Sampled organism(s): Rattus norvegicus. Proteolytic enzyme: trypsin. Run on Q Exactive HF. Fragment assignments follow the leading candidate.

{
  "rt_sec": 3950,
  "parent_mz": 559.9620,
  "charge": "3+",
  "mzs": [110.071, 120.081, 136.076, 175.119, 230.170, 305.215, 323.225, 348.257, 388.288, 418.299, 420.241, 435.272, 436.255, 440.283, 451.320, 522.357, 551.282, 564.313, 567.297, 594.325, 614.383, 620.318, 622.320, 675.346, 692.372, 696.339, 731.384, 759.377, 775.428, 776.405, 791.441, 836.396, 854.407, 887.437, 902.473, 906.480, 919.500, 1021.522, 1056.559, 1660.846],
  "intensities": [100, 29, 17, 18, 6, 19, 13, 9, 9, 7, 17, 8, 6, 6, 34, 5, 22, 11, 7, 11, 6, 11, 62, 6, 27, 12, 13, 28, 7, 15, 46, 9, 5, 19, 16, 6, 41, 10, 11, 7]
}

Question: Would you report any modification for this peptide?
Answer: Yes, this peptide carries a TMTpro tag on the N-terminus.

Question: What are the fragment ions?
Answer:
y1+ +R	175.12
y3+ +LF	435.27
y4+ +E	564.31
y5+ +Q	692.37
y6+ +V	791.44
y7+ +Q	919.50
y8+ +H	1056.56
b1+ +[TMTpro]-D	420.24
b2+ +M	551.28
b3+ +A	622.32
b4+ +H	759.38
b5+ +Q	887.44
y5-NH3+	675.35
y7-NH3+	902.47
a3+	594.33
a4+	731.38
H immonium	110.07
F immonium	120.08
cleaved tag	305.22

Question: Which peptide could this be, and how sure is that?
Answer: [TMTpro]-DMAHQVQELFR
Match probability: 99%